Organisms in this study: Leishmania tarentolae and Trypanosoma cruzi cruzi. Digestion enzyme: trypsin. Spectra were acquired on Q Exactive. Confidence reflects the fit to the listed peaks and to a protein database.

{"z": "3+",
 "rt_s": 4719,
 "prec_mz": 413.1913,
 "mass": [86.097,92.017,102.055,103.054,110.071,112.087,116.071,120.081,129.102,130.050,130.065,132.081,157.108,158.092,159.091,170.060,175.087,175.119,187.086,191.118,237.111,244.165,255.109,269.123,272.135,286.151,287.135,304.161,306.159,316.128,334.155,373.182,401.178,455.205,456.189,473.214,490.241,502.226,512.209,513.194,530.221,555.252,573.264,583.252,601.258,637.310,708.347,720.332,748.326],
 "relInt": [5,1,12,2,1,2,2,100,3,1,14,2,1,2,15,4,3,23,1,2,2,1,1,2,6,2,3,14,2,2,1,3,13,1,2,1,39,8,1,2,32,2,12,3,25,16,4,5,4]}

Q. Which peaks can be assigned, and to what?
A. y(1) = 175.119, y(2) = 304.161, y(3) = 490.241, y(4) = 637.310, y(5) = 708.347, b(2) = 272.135, b(3) = 401.178, b(4) = 530.221, b(5) = 601.258, b(6) = 748.326, y(1)-18 = 157.108, y(1)-17 = 158.092, y(2)-18 = 286.151, y(2)-17 = 287.135, y(3)-17 = 473.214, y(3)-17^2+ = 237.111, b(2)-17 = 255.109, b(4)-18 = 512.209, b(4)-17 = 513.194, b(5)-18 = 583.252, a(3) = 373.182, a(4) = 502.226, a(5) = 573.264, a(6) = 720.332, int FW-28 = 306.159, int WE = 316.128, int FW = 334.155, E immonium = 102.055, R-17 immonium = 112.087, F immonium = 120.081, W immonium = 159.091

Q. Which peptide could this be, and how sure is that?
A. RDEEAFWER [very high]

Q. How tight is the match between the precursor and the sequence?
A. Taking 413.1914 as the calculated m/z, the error equals -0.2 ppm.

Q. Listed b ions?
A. b2, b3, b4, b5 and b6.

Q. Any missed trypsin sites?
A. 1, C-terminal to R1.